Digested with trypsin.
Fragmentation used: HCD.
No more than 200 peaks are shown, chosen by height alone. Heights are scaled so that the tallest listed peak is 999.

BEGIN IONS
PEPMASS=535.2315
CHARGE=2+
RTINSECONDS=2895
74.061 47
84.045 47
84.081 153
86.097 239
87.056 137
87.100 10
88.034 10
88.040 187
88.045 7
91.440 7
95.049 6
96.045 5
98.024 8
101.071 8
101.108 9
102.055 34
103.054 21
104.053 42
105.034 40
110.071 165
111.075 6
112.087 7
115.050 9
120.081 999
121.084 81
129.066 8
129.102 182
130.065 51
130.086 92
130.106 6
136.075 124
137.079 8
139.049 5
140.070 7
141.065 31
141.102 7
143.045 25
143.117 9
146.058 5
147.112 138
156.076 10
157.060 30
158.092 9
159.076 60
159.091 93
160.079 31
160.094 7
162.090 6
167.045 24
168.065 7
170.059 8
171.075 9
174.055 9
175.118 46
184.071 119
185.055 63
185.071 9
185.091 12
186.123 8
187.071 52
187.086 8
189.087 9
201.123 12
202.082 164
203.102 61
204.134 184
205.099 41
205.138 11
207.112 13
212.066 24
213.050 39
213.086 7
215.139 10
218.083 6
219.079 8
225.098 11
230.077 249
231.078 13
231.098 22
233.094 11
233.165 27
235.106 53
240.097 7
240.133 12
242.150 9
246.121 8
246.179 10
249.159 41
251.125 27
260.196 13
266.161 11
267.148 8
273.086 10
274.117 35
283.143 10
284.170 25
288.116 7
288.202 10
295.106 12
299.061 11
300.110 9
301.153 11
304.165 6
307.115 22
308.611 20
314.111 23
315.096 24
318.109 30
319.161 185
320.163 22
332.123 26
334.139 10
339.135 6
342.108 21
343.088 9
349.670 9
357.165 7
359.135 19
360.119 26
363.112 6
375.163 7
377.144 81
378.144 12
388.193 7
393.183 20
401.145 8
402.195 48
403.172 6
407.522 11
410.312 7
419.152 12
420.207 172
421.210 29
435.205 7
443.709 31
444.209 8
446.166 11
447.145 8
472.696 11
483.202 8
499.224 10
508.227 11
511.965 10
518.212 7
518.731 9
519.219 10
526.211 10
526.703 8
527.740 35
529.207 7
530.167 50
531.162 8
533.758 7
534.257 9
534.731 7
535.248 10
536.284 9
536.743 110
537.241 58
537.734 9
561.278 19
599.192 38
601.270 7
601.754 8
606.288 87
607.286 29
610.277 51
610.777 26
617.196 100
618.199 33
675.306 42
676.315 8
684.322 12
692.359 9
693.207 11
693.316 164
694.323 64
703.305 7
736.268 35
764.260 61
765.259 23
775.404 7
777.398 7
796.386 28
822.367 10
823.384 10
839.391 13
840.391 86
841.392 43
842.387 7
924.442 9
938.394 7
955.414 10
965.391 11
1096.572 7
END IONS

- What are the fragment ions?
  74.061 (immonium T) | 84.081 (immonium K-NH3) | 87.056 (a1) | 88.040 (immonium D) | 101.108 (immonium K) | 120.081 (immonium F) | 121.084 (immonium F isotope) | 129.102 (y1-H2O) | 130.086 (y1-NH3) | 130.106 (y1-H2O isotope) | 147.112 (y1) | 159.091 (immonium W) | 160.094 (immonium W isotope) | 186.123 (y2-H2O) | 202.082 (a2) | 204.134 (y2) | 205.138 (y2 isotope) | 207.112 (int FS-CO) | 212.066 (b2-H2O) | 213.050 (b2-NH3) | 230.077 (b2) | 231.078 (b2 isotope) | 235.106 (int FS) | 246.121 (int SW-CO) | 274.117 (int SW) | 319.161 (y3) | 320.163 (y3 isotope) | 359.135 (b3-H2O) | 360.119 (b3-NH3) | 375.163 (int SWT) | 377.144 (b3) | 378.144 (b3 isotope) | 402.195 (y4-H2O) | 420.207 (y4) | 421.210 (y4 isotope) | 446.166 (b4-H2O) | 447.145 (b4-NH3) | 606.288 (y5) | 607.286 (y5 isotope) | 675.306 (y6-H2O) | 676.315 (y6-H2O isotope) | 693.316 (y6) | 694.323 (y6 isotope) | 840.391 (y7) | 841.392 (y7 isotope) | 938.394 (y8-NH3) | 955.414 (y8)

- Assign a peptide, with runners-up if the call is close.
  - NDFSWTN[+0.9840]GK (firm, 99%)

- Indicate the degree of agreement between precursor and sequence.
  Since the calculated m/z is 535.2329, the error works out to -2.6 ppm.

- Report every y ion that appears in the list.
  y1, y2, y3, y4, y5, y6, y7 and y8.

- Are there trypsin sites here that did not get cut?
  Count: 0.

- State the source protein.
  ATPase family AAA domain-containing protein 5 (ATAD5, Q96QE3), residues 1675 to 1683.